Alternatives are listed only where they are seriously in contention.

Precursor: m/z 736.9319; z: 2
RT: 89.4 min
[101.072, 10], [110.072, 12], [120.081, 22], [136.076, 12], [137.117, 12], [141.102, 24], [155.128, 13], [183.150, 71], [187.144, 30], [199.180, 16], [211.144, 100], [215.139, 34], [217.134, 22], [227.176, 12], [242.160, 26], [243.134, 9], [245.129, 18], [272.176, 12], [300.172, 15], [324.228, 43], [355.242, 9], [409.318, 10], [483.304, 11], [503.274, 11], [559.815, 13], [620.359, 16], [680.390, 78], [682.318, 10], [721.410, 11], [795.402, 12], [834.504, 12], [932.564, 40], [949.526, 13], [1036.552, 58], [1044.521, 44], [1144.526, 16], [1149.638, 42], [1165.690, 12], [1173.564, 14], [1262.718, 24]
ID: IPLLSDLTHQISK[Label:13C(6)15N(2)]
Confidence in the match: almost certain
Modifications: a heavy SILAC label on K13 | Chemical formula: C60[13C]6H113N15[15N]2O20 | Precursor mass error: +0.2 ppm | Share of listed intensity explained: 67% | Cleavages seen: 11 of 12 | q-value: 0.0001 | Protein match: Peroxiredoxin-4 (PRDX4, Q13162) | Position in protein: 174-186 | Organism: Homo sapiens | Residues whose order the peaks leave open: D6-L7
Assigned peaks: 101.07 immonium Q, 110.07 immonium H, 137.12 y1-H2O, 155.13 y1, 183.15 a2, 187.14 internal-LT-CO, 199.18 internal-LL-CO, 211.14 b2, 215.14 internal-LT, 227.18 internal-LL, 242.16 y2, 324.23 b3, 355.24 y3, 483.30 y4, 559.82 b10++, 620.36 y5, 680.39 y12++, 721.41 y6, 949.53 y8, 1036.55 y9, 1149.64 y10, 1262.72 y11

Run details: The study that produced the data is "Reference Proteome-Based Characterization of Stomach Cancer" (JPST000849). The sample originates from Homo sapiens. Quantitative proteomic characterization of stomach (gastric) cancer cell lines using a SILAC-labelled reference proteome as an internal standard. Several gastric cancer cell lines (SNU-1, SNU-5, SNU-16, MKN-45, MKN-74) were analysed with replicates and peptide fractionation. enzyme=trypsin. Data were collected with HCD fragmentation on Q Exactive.